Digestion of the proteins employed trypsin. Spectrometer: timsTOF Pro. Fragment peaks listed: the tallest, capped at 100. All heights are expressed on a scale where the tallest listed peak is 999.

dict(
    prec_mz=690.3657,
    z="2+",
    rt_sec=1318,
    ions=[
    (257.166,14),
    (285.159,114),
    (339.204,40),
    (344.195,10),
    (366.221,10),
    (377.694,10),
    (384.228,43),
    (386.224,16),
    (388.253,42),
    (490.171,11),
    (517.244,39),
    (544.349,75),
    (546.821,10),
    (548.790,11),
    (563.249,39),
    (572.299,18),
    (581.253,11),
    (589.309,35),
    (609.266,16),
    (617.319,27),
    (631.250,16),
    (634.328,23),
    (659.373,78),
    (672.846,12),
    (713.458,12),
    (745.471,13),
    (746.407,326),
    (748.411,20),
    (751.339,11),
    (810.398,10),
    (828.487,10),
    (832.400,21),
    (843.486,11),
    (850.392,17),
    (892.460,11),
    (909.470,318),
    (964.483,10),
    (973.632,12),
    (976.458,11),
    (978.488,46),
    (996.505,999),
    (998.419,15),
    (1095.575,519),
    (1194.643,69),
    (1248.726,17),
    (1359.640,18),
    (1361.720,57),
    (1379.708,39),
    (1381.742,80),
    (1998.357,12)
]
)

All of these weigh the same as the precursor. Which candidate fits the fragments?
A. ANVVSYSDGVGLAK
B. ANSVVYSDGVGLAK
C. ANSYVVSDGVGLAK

Final answer: A, ANVVSYSDGVGLAK. Tally of matched b and y ions: 11 for A, 7 for B and 6 for C.

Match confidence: firm
Matched peaks:
| m/z | ion |
|---|---|
| 388.253 | y4 |
| 544.349 | y6 |
| 659.373 | y7 |
| 746.407 | y8 |
| 909.470 | y9 |
| 996.505 | y10 |
| 1095.575 | y11 |
| 1194.643 | y12 |
| 285.159 | b3 |
| 384.228 | b4 |
| 634.328 | b6 |
| 892.460 | y9-NH3 |
| 978.488 | y10-H2O |
| 589.309 | y12-NH3++ |
| 366.221 | b4-H2O |
| 257.166 | a3 |